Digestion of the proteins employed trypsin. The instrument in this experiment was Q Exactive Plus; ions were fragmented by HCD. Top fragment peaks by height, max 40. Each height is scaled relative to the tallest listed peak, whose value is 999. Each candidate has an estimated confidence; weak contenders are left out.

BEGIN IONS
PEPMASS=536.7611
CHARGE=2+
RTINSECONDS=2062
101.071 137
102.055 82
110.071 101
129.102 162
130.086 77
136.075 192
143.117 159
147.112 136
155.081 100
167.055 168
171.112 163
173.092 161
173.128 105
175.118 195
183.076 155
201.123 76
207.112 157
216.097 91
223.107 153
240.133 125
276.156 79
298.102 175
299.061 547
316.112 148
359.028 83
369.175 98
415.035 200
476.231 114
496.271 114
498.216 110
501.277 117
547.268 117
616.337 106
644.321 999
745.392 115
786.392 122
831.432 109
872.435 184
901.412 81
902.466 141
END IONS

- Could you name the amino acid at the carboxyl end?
  K (lysine).

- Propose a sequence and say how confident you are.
  EADLPAAEEK
Conf.: 0.99

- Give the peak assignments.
  644.321	y6
872.435	y8
298.102	b3-H2O
129.102	y1-H2O
173.092	a2
183.076	b2-H2O
316.112	b3
147.112	y1
240.133	int PAA
547.268	y5
476.231	y4
498.216	int PAAEE
369.175	int PAAE
102.055	a1
276.156	y2
130.086	y1-NH3

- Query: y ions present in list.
  y1, y2, y4, y5, y6 and y8.